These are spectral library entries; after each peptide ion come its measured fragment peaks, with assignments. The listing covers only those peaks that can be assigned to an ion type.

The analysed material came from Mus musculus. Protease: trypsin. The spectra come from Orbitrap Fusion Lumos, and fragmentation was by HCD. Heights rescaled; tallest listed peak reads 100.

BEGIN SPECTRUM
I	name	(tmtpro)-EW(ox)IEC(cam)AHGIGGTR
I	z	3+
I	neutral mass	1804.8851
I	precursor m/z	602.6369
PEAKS
560.316 ... 100 y6
110.071 ... 74 immonium H
636.331 ... 73 b2
697.373 ... 51 y7
434.257 ... 43 b1
749.417 ... 42 b3
175.119 ... 41 y1
878.458 ... 41 b4
1057.483 ... 39 y10
928.441 ... 36 y9
768.410 ... 35 y8
349.190 ... 25 y7^2+
305.215 ... 23 tag ion
1109.527 ... 18 b6
390.210 ... 17 y4
503.296 ... 16 y5
1038.490 ... 16 b5
102.055 ... 13 immonium E
543.287 ... 11 y6-NH3
1081.536 ... 10 a6
END SPECTRUM
Probability: 90%

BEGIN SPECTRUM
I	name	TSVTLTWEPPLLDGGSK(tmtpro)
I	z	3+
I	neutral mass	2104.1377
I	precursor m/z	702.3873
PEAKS
594.352 ... 100 y9^2+
451.320 ... 63 y1
652.394 ... 61 y4
767.422 ... 57 y5
538.353 ... 37 y2
536.307 ... 37 internal-PPLLD
595.377 ... 34 y3
270.145 ... 21 b3-H2O
371.193 ... 21 b4-H2O
421.281 ... 20 internal-PPLL
880.508 ... 20 y6
308.196 ... 18 internal-PPL
585.345 ... 16 y9-H2O^2+
593.326 ... 14 internal-PPLLDG
439.256 ... 14 internal-PLLD
900.447 ... 12 b8-H2O
189.087 ... 10 b2
545.825 ... 10 y8^2+
749.409 ... 9 y5-H2O
269.680 ... 9 y2^2+
159.091 ... 8 immonium W
316.187 ... 8 internal-TLT
305.215 ... 8 tag ion
END SPECTRUM
Probability: 99%

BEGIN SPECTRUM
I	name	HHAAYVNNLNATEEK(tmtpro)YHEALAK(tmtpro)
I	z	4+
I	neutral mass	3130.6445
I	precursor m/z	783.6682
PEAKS
275.126 ... 100 b2
110.071 ... 77 immonium H
522.358 ... 51 y2
328.151 ... 45 b3-H2O
706.479 ... 44 y4
451.320 ... 42 y1
635.443 ... 34 y3
835.523 ... 31 y5
136.076 ... 30 immonium Y
209.104 ... 30 b4^2+
1056.585 ... 26 y13^2+
247.131 ... 26 a2
580.263 ... 23 b5
972.582 ... 23 y6
454.213 ... 20 b8^2+
907.415 ... 20 b8
793.376 ... 18 b7
305.216 ... 18 tag ion
306.146 ... 16 internal-AAY
417.200 ... 16 b4
964.046 ... 15 y11^2+
679.333 ... 13 b6
999.568 ... 11 y12^2+
346.162 ... 10 b3
229.093 ... 9 internal-NN
397.192 ... 9 b7^2+
1135.641 ... 9 y7
913.521 ... 9 y10^2+
552.267 ... 9 a5
443.204 ... 8 internal-HAAY
280.140 ... 8 internal-HAA
849.003 ... 7 y9^2+
486.794 ... 6 y6^2+
1020.503 ... 6 b9
651.338 ... 6 a6
267.109 ... 6 internal-HE
510.754 ... 5 b9^2+
817.518 ... 5 y5-H2O
END SPECTRUM
Probability: 99%

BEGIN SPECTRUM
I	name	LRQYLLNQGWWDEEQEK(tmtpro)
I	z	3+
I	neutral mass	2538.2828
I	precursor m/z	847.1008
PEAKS
451.320 ... 100 y1
159.092 ... 81 immonium W
580.363 ... 50 y2
1086.607 ... 46 b9
1244.688 ... 34 a10
674.399 ... 33 b5
787.482 ... 31 b6
1272.689 ... 28 b10
305.215 ... 25 tag ion
901.525 ... 25 b7
708.422 ... 25 y3
837.467 ... 23 y4
691.392 ... 22 y3-NH3
136.076 ... 20 immonium Y
101.071 ... 18 immonium Q
1081.534 ... 17 y6
646.402 ... 17 a5
1267.612 ... 15 y7
1001.588 ... 15 a8
1029.584 ... 14 b8
759.489 ... 13 a6
1058.607 ... 12 a9
562.353 ... 12 y2-H2O
243.109 ... 12 internal-NQ
241.082 ... 12 internal-EE-H2O
966.505 ... 11 y5
561.315 ... 11 b4
819.458 ... 10 y4-H2O
1069.585 ... 9 b9-NH3
533.322 ... 9 a4
373.169 ... 9 internal-WW
245.077 ... 9 internal-DE
345.709 ... 8 y3-H2O^2+
253.166 ... 8 b2-NH3
259.093 ... 8 internal-EE
302.114 ... 8 internal-WD
244.109 ... 7 internal-GW
300.131 ... 7 internal-NQG
END SPECTRUM
Probability: 99%

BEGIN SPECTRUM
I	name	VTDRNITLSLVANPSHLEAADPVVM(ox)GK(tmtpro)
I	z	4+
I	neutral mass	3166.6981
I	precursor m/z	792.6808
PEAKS
508.342 ... 100 y2
1109.581 ... 90 b21^2+
451.319 ... 42 y1
591.380 ... 38 y3-CH4SO
981.029 ... 37 b18^2+
655.379 ... 35 y3
328.192 ... 33 y3^2+
754.446 ... 27 y4
296.194 ... 27 y3-CH4SO^2+
1016.548 ... 24 b19^2+
1397.774 ... 24 b13
1113.623 ... 23 b10
690.450 ... 19 y4-CH4SO
169.134 ... 18 internal-PV-CO
1101.063 ... 16 b21-NH3^2+
110.071 ... 16 immonium H
913.515 ... 14 b8
345.727 ... 13 y4-CH4SO^2+
377.726 ... 13 y4^2+
1052.062 ... 12 b20^2+
247.111 ... 11 internal-VM(ox)
1212.696 ... 11 b11
916.506 ... 10 b17^2+
1000.552 ... 10 b9
1283.720 ... 10 b12
197.129 ... 9 internal-PV
305.216 ... 8 tag ion
805.421 ... 8 b23^3+
END SPECTRUM
Probability: 99%